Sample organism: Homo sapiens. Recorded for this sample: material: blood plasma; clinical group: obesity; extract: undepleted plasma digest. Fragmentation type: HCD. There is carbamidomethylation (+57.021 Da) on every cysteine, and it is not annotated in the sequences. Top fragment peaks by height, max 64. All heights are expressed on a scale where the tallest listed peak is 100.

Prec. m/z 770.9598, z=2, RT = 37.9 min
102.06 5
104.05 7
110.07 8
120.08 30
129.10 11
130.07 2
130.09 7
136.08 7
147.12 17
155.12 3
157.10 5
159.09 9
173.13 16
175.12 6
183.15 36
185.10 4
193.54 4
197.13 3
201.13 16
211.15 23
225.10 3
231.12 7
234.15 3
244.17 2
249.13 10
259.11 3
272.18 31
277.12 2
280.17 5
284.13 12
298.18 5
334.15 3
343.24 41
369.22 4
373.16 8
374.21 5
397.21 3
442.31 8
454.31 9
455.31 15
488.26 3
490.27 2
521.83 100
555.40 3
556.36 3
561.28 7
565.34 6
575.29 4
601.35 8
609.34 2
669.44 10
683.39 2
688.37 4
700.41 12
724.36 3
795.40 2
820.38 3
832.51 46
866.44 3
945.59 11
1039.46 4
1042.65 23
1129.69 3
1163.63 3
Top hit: (+42.01)-QKLSPIYNLVPVK
Probability correct: 98%
Also possible: none in contention
Calculated mass: 1539.9025 Da
Precursor mass error: +1.7 ppm
Explained intensity: 66%
Protein match: Complement component C9 (C9, P02748)
Residues: 471-483
Protein's organism: Homo sapiens
Order not shown by the fragments: Q1-L3, P11-V12
Assignments: 521.83 -> y9++, 832.51 -> y7+, 343.24 -> y3+, 183.15 -> int. PI-CO, 1042.65 -> y9+, 211.15 -> int. PI, 147.12 -> y1+, 173.13 -> int. LS-CO, 201.13 -> int. LS, 700.41 -> int. PIYNLV, 129.10 -> y1-H2O+, 945.59 -> y8+, 669.44 -> y6+, 442.31 -> y4+, 601.35 -> int. PIYNL, 136.08 -> imm Y, 130.09 -> y1-NH3+, 565.34 -> y10++, 280.17 -> int. LSP-H2O, 298.18 -> int. LSP, 374.21 -> int. PIY, 157.10 -> int. SP-CO, 185.10 -> int. SP, 488.26 -> int. PIYN, 555.40 -> y5+, 1129.69 -> y10+, 197.13 -> int. VP, 490.27 -> int. YNLV